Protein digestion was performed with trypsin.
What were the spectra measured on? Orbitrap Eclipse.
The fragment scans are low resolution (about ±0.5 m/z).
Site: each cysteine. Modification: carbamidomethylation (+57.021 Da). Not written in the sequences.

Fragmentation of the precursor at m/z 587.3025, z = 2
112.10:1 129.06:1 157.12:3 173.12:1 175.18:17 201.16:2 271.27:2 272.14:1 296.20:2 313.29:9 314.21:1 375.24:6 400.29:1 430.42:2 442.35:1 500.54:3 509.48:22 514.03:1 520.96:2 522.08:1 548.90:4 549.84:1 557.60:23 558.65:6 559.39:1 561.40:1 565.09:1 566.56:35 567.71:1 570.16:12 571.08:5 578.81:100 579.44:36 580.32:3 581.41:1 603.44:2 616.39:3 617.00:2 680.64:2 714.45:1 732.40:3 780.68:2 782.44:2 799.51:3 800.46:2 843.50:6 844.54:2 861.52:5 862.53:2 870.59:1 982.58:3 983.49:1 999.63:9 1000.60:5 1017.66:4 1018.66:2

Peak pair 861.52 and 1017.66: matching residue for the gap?
The gap equals 156.14 and corresponds to arginine (R), which has a residue mass of 156.10.

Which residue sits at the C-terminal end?
Arginine, i.e. R.

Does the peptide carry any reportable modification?
No, there is none to report.

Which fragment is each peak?
y1-18	157.12
y1	175.18
b2	313.29
y3	375.24
y8^2	509.48
y5	603.44
y6	732.40
b6	799.51
b6+i	800.46
y7-18	843.50
y7	861.52
y7+i	862.53
b8-17	982.58
b8-17+i	983.49
b8	999.63
y8	1017.66
y8+i	1018.66

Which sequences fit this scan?
RREEVEAER (0.99)

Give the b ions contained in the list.
b2, b6 and b8.